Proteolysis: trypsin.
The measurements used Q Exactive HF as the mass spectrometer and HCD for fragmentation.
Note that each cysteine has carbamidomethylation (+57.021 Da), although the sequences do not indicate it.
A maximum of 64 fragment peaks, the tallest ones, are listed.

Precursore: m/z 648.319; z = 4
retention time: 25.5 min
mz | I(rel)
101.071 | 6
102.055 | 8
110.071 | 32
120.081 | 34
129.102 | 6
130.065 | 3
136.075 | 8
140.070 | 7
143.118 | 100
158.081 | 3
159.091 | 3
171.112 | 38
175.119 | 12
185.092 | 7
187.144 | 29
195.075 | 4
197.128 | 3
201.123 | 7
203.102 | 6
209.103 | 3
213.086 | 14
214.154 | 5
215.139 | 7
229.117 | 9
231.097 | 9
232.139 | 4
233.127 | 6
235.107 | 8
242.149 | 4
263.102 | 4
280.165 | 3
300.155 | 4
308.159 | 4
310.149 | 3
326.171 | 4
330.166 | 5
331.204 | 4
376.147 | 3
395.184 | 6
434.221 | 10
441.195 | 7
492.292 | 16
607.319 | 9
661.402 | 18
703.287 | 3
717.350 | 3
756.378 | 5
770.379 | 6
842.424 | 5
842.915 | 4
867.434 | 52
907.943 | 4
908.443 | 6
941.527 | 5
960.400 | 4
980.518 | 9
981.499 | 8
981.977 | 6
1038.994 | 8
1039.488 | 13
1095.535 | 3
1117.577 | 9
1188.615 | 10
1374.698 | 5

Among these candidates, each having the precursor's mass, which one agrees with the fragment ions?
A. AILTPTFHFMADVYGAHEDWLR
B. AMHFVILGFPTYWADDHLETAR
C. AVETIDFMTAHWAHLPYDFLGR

Selected: C, AVETIDFMTAHWAHLPYDFLGR. Matched b and y ions: 1 for A, 1 for B and 18 for C.

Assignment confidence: 0.99
Marked peaks: 143.118 -> a2; 867.434 -> y7; 171.112 -> b2; 120.081 -> Imm-F; 110.071 -> Imm-H; 187.144 -> internal TI-28; 492.292 -> y4; 213.086 -> internal ET-18; 1039.488 -> y17(2+) iso1; 175.119 -> y1; 434.221 -> y7(2+); 1188.615 -> y10; 980.518 -> y8; 231.097 -> internal ET; 607.319 -> y5; 229.117 -> internal VE; 1117.577 -> y9; 136.075 -> Imm-Y; 1038.994 -> y17(2+); 235.107 -> internal DF-28; 102.055 -> Imm-E; 201.123 -> internal VE-28; 215.139 -> internal TI; 770.379 -> y6; 395.184 -> internal AHW; 908.443 -> y15(2+) iso1; 203.102 -> internal ET-28; 1374.698 -> y11; 842.424 -> y14(2+); 330.166 -> internal VET; 756.378 -> y12(2+); 907.943 -> y15(2+); 263.102 -> internal DF; 300.155 -> b3; 232.139 -> y2; 159.091 -> Imm-W; 197.128 -> internal TI-18; 1095.535 -> y18(2+); 376.147 -> internal PYD; 209.103 -> internal AH; 310.149 -> internal TAH